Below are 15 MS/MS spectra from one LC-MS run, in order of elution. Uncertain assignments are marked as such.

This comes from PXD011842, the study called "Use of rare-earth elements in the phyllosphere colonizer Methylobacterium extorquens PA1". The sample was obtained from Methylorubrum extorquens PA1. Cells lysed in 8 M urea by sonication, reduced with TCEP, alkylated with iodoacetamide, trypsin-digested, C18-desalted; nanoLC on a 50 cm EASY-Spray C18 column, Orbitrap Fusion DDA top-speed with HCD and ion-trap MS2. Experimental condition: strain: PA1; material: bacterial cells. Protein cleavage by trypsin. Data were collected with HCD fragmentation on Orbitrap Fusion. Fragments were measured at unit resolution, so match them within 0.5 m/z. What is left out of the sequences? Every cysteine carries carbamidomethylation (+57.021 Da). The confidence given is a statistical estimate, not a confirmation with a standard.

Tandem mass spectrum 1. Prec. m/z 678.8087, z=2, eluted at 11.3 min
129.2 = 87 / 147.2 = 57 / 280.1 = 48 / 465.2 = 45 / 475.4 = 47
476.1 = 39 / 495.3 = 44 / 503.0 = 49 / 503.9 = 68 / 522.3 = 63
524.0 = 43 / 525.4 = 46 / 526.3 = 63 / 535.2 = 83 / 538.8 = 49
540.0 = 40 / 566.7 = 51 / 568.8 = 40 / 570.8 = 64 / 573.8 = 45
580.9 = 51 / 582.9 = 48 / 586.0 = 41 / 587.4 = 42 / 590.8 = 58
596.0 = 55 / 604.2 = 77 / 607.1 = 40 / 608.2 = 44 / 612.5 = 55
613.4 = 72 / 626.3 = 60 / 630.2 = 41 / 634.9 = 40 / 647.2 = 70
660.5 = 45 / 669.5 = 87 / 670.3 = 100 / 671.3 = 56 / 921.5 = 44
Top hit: CFKQDSESVEK (prob. 0.40); anything else (prob. 0.60)
Assigned peaks:
- 147.2: y1
- 280.1: a2
- 525.4: y9^2
- 669.5: prec-H2O^2
- 921.5: y8

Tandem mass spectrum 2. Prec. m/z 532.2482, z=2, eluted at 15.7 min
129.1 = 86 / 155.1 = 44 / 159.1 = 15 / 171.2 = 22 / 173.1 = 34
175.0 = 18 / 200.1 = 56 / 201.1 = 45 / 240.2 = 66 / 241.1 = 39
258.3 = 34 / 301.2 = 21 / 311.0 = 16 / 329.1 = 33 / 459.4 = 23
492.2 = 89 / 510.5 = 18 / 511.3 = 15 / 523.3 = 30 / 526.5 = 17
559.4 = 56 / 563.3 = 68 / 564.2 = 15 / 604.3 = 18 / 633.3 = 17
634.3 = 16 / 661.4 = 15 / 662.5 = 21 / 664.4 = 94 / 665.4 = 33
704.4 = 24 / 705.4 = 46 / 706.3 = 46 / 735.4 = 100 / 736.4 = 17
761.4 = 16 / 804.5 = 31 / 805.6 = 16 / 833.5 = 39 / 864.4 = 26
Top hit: AGAEATAGMER (prob. 0.90)
Calculated monoisotopic mass: 1062.4764 Da
Precursor error: +5.1 ppm
Cleavages seen: 6 of 10
Taxon: Methylorubrum extorquens
Residues the ladder does not order: A1-G2, G8-R11
Assigned peaks:
- 129.1: b2
- 200.1: b3
- 301.2: a4
- 329.1: b4
- 459.4: y9-H2O^2
- 492.2: y4
- 523.3: prec-H2O^2
- 563.3: y5
- 564.2: y5 iso1
- 664.4: y6
- 665.4: y6 iso1
- 735.4: y7
- 736.4: y7 iso1
- 864.4: y8

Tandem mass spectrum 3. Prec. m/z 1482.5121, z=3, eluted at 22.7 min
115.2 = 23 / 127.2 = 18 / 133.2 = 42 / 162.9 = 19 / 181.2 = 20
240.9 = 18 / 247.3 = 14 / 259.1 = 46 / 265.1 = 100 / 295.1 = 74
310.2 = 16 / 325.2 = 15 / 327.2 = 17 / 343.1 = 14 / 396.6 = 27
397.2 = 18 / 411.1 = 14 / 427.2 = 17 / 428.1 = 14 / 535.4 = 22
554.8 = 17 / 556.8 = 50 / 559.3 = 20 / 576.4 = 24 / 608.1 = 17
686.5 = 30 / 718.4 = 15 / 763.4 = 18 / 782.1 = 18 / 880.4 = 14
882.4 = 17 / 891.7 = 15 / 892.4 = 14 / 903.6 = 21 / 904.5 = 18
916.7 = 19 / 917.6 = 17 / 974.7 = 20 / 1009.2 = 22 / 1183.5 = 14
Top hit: unidentified

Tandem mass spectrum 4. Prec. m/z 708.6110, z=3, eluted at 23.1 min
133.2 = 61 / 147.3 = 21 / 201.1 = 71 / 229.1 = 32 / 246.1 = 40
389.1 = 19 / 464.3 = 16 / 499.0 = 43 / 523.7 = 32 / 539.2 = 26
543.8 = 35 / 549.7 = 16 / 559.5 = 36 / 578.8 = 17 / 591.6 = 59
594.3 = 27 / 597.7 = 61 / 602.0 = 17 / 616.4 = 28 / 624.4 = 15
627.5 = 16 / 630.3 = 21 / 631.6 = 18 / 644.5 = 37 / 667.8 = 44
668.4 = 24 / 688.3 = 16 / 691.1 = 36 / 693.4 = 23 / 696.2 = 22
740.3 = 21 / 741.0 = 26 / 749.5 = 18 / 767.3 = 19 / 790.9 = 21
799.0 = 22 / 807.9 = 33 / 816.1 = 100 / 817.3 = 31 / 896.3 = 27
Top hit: none found

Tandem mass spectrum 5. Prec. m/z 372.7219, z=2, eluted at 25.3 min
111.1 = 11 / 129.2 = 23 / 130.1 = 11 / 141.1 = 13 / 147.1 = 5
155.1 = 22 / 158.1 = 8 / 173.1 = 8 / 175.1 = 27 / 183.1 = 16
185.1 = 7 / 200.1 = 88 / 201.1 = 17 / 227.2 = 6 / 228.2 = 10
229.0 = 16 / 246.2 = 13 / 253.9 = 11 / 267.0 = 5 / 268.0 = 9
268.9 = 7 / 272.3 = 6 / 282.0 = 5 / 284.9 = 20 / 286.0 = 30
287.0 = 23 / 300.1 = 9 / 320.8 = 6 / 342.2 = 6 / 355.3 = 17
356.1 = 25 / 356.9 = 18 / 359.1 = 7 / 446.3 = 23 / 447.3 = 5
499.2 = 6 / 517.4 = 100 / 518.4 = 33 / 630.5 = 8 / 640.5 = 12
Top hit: NIASLAR (prob. 0.95)
Calculated monoisotopic mass: 743.4290 Da
Precursor error: +0.3 ppm
Cleavages seen: 6 of 6
Taxon: Methylorubrum extorquens
Residues the ladder does not order: none
Assigned peaks:
- 158.1: y1-NH3
- 175.1: y1
- 200.1: a2
- 228.2: b2
- 246.2: y2
- 282.0: b3-NH3
- 342.2: y3-NH3
- 359.1: y3
- 446.3: y4
- 447.3: y4 iso1
- 517.4: y5
- 518.4: y5 iso1
- 630.5: y6

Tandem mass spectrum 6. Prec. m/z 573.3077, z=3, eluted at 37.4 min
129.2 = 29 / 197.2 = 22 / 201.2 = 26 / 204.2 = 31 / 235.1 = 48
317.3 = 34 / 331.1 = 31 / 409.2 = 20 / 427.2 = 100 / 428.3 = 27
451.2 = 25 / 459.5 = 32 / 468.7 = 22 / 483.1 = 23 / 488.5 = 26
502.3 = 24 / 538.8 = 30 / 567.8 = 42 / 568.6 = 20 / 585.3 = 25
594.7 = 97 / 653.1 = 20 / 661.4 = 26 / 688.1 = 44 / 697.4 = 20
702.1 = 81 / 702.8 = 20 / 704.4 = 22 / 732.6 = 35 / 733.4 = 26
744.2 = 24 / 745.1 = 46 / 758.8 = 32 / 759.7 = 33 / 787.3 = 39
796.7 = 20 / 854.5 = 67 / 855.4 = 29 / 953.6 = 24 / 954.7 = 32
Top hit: unknown

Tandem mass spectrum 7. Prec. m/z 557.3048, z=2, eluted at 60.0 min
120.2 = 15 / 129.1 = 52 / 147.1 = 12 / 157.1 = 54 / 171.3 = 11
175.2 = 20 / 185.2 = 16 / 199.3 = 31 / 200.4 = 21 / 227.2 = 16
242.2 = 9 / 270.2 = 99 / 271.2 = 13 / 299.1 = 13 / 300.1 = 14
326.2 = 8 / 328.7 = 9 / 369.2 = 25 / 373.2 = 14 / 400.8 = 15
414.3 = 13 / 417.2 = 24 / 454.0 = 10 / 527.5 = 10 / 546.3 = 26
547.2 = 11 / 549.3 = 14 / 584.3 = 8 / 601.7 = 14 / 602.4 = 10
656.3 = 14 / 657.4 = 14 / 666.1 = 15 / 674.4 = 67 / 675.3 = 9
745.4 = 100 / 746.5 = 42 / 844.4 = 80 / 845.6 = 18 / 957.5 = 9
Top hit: RLVTAPDADR (prob. 0.60); RPDLAEERK (prob. 0.10); anything else (prob. 0.30)
Assigned peaks, taking the likeliest candidate:
- 129.1: a1
- 157.1: y1-H2O
- 175.2: y1
- 242.2: a2
- 270.2: b2
- 369.2: b3
- 373.2: y7^2
- 745.4: y7
- 746.5: y7 iso1
- 844.4: y8
- 957.5: y9

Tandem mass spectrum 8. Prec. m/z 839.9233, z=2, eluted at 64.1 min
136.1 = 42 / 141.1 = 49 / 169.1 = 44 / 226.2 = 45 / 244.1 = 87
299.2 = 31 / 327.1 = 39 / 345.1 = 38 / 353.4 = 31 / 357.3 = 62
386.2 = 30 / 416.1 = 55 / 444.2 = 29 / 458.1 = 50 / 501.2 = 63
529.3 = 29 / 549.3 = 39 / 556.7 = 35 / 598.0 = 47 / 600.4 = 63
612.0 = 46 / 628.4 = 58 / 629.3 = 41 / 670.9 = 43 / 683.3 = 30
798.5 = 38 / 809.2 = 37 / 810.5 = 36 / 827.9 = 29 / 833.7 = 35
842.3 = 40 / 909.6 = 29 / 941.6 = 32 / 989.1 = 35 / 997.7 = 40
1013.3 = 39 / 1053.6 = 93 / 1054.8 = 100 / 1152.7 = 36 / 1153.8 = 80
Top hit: none found

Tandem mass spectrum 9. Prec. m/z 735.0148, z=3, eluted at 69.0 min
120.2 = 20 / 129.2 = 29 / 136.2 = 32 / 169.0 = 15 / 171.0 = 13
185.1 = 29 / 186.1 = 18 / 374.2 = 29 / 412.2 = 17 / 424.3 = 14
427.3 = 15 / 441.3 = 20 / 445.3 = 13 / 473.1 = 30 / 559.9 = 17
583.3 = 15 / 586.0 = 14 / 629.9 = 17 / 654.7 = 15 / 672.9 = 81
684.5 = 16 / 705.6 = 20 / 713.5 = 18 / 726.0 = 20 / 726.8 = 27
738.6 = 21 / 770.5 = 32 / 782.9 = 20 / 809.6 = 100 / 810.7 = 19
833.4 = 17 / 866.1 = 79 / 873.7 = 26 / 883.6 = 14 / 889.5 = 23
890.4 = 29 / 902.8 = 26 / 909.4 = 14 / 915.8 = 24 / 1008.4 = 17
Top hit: no peptide assigned

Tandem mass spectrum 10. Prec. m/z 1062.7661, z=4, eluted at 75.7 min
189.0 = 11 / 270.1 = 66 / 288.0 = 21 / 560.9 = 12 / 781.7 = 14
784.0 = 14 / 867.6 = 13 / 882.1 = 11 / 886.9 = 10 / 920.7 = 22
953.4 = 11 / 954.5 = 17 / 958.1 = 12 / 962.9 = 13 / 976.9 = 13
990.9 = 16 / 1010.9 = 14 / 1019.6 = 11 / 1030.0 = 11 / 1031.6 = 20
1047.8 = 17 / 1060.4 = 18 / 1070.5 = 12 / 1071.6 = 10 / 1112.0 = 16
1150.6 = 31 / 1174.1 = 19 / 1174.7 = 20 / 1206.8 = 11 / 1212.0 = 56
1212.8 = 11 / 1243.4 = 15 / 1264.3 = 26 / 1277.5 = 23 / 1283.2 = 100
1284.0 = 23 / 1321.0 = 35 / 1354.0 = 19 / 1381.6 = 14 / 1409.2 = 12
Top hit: unknown

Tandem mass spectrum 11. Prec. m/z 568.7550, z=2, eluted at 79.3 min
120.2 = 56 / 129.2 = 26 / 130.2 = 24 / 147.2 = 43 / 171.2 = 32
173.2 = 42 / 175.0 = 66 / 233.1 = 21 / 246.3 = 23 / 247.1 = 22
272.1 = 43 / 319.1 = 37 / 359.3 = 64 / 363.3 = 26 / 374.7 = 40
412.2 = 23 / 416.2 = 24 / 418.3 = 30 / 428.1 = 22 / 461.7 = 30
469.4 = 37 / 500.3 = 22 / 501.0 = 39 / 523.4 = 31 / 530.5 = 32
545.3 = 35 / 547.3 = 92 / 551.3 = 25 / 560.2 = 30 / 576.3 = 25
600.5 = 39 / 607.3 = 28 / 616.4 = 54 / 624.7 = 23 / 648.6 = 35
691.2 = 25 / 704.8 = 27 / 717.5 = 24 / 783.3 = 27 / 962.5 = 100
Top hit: not identified

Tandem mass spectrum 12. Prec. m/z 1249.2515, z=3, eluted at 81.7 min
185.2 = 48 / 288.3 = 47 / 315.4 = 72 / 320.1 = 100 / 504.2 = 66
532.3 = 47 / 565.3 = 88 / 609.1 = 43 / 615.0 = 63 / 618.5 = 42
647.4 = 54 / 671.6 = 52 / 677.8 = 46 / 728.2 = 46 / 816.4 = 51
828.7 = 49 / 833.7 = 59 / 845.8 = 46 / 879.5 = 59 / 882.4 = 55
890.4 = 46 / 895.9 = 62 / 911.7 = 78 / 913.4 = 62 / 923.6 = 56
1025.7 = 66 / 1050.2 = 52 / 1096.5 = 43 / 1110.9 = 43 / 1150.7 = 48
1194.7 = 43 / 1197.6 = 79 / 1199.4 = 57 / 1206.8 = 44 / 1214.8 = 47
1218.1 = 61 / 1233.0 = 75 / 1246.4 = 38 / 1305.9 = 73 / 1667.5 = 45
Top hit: no confident match

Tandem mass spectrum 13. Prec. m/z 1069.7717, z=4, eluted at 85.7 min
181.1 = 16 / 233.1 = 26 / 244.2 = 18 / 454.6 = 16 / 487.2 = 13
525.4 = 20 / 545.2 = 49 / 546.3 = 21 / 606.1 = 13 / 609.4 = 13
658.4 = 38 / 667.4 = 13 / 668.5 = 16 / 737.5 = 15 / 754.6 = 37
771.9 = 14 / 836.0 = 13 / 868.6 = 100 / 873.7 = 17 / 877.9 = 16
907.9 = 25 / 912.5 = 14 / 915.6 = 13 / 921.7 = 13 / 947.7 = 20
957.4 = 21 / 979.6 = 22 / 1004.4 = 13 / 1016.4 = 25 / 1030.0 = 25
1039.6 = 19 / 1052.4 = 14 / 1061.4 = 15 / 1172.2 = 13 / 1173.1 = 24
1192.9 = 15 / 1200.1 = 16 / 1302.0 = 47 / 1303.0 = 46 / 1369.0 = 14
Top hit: no reliable match

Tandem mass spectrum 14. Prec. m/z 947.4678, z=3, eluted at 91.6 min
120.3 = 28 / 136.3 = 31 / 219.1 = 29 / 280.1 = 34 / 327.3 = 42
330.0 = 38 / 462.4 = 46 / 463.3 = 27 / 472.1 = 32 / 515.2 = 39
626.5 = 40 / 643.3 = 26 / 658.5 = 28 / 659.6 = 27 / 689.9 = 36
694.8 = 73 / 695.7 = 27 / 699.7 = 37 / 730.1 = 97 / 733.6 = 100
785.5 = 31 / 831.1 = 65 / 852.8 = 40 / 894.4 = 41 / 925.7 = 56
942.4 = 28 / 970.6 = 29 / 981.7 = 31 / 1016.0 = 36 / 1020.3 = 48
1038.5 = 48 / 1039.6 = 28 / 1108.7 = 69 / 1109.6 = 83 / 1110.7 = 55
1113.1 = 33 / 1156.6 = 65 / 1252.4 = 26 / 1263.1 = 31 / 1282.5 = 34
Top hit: no reliable match

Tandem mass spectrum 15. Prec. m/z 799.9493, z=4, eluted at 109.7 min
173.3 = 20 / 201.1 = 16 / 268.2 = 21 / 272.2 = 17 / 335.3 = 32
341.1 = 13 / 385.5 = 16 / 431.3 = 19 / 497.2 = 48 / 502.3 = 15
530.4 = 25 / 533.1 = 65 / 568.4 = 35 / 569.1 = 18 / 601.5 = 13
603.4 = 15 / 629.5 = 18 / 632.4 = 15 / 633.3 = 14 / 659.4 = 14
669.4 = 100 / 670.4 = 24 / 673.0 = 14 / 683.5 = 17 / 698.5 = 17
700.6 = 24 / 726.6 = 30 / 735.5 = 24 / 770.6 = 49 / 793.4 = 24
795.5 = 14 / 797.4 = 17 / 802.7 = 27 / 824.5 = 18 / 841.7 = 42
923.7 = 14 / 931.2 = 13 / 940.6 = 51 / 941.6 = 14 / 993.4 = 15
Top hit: not identified